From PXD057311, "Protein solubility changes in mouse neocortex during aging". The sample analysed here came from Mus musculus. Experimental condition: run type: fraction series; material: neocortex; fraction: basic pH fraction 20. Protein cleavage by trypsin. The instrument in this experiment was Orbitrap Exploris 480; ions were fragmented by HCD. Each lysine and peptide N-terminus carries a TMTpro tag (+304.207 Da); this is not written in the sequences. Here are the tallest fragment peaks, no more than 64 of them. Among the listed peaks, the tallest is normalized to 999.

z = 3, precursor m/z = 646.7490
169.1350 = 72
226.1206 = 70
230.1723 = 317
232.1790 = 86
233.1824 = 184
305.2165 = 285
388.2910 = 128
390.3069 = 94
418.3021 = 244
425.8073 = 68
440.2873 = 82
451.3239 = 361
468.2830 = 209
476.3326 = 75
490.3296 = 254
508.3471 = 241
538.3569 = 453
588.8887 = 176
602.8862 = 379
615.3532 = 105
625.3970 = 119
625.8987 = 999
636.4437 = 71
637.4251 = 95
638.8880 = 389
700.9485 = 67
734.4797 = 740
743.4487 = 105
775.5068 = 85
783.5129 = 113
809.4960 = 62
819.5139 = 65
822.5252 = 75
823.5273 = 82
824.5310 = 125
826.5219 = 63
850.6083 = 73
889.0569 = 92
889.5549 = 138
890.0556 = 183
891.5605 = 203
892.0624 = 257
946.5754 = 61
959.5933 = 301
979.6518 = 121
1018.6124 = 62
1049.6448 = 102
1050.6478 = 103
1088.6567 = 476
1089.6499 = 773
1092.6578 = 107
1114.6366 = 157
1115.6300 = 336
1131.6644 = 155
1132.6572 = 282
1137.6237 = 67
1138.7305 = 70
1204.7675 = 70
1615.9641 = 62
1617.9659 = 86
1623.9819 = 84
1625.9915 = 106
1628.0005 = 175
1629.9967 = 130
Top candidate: LKEPQPVSK
Confidence in the match: high, 99%
Close rivals: none found
Mods: only the fixed ones; Theoretical neutral mass: 1937.2131 Da; Error: +6.2 ppm; Bond coverage: 7 of 8; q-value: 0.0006; Order not shown by the fragments: P4-Q5
Interpreted peaks:
intact tag	305.2165
a1	390.3069
b1	418.3021
b2++	425.8073
y1	451.3239
b3++	490.3296
y2	538.3569
b5++	602.8862
y3	637.4251
b7++	700.9485
y4	734.4797
b2	850.6083
y6	959.5933
b3	979.6518
b5	1204.7675